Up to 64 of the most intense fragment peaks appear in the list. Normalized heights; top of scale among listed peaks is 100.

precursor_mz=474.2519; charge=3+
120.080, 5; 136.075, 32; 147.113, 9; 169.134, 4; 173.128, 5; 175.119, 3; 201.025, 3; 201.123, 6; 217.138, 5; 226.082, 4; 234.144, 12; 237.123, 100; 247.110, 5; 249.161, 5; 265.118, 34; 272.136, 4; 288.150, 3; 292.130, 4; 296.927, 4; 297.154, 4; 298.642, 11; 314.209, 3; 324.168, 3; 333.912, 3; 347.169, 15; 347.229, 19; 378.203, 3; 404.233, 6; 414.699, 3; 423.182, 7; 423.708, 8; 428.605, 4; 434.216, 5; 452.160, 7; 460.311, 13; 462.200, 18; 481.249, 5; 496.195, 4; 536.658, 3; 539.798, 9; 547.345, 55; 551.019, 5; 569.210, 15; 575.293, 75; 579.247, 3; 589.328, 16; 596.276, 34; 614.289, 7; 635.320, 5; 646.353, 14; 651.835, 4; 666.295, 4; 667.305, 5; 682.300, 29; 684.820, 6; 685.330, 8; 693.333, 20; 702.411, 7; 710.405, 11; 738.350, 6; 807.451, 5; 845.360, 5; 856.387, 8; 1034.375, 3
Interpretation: ENVRDPYSLLSK
Posterior probability: 99%
Mods: none | Elemental formula: C62H101N17O21 | Theoretical neutral mass: 1419.7358 Da | Backbone bonds with an ion: 10 of 11 | From protein: Pre-mRNA-splicing factor sap114 (sap114, O13900) | Location: 213-224 | Species: Schizosaccharomyces pombe | Neutral mass: 1419.734 Da | Order not shown by the fragments: R4-D5
Fragment assignments:
ion	m/z
Y immonium	136.075
y1	147.113
int. SL-CO	173.128
int. SL	201.123
b2-H2O	226.082
y2	234.144
int. RD	272.136
b5-H2O(2+)	298.642
int. SLL	314.209
b6-H2O(2+)	347.169
y3	347.229
y7(2+)	404.233
y4	460.311
b4-H2O	481.249
y9(2+)	539.798
y5	547.345
y10(2+)	589.328
b5-H2O	596.276
b5	614.289
y11(2+)	646.353
b6-H2O	693.333
y6	710.405
y7	807.451
b7-H2O	856.387

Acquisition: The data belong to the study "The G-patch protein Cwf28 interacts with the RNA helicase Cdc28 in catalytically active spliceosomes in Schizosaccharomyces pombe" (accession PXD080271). Derived from Schizosaccharomyces pombe. Sample conditions: strain: h- cwf28-TAP::KanMX4; genotype: Cwf28 C-terminally TAP-tagged; material: tandem affinity purification eluate from cells; treatment: bait: Cwf28-TAP; medium: YE + 5S, 32 °C; extract: tandem affinity purification, tryptic digest. Digestion enzyme: trypsin. Mass spectrometer LTQ Orbitrap Elite, fragmentation HCD.